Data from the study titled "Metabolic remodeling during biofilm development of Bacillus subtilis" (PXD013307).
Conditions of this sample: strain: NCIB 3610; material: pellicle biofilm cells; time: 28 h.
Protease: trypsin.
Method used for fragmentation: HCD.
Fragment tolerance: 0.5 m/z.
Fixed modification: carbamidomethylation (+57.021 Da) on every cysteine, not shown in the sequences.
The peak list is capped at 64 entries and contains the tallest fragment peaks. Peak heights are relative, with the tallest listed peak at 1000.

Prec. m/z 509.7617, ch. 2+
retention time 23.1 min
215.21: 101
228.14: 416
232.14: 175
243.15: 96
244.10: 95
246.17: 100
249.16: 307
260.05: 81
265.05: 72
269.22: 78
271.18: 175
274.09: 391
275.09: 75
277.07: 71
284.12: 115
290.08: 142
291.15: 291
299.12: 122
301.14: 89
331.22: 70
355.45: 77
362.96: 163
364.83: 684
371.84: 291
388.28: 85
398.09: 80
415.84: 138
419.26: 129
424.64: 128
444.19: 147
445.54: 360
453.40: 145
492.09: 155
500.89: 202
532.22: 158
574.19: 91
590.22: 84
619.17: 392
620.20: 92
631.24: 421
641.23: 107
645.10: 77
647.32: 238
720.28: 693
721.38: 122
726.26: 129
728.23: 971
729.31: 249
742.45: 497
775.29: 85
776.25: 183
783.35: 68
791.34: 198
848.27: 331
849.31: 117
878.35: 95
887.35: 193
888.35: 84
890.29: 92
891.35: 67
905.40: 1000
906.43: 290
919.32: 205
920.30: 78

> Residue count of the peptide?
It contains 10 residues.

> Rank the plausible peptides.
LGGATSLEDR
P(correct): 99%

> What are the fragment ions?
905.40 y9 | 720.28 y6 | 228.14 b3 | 619.17 y5 | 848.27 y8 | 906.43 y9 M+1 | 500.89 parent-H2O^2 | 791.34 y7 | 887.35 y9-H2O | 271.18 a4 | 532.22 y4 | 453.40 y9^2 | 290.08 y2 | 419.26 y3 | 424.64 y8^2 | 721.38 y6 M+1 | 299.12 b4 | 849.31 y8 M+1 | 620.20 y5 M+1

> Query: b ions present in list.
b3 and b4.

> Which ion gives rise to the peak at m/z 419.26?
m/z 419.26 is identified as y3, representing the last 3 residues (EDR), charge 1+.